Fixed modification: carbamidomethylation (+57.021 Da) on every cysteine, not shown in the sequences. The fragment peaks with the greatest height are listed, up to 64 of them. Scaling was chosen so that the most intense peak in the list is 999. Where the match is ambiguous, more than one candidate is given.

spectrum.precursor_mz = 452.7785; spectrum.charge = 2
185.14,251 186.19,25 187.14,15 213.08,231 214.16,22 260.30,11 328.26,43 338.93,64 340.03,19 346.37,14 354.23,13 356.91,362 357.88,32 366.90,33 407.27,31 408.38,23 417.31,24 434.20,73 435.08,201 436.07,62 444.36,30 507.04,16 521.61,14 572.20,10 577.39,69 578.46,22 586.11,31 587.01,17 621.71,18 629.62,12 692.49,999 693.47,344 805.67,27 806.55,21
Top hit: VIN(+0.98)GLFLK
How sure: very strong, 98%
Lower-ranked matches: none in contention
PTMs: deamidation on N3
Chemical formula: C44H73N9O11
Mass error: -0.6 ppm
Share of listed intensity explained: 63%
Explained peaks:
- a2, 185.14
- b2, 213.08
- b3, 328.26
- y3, 407.27
- y5, 577.39
- y5 isotope, 578.46
- y6, 692.49
- y6 isotope, 693.47

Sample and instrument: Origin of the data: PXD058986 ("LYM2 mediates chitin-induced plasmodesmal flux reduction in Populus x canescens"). The analysed material came from Populus tremula x Populus alba. Recorded for this sample: strain: INRA 717-1B4; material: leaf; extract: chitin bead affinity pull-down, SDS-PAGE gel slice in-gel tryptic digest. enzyme=trypsin. Acquisition was done on LTQ Orbitrap Velos. Fragments were measured at unit resolution, so match them within 0.5 m/z.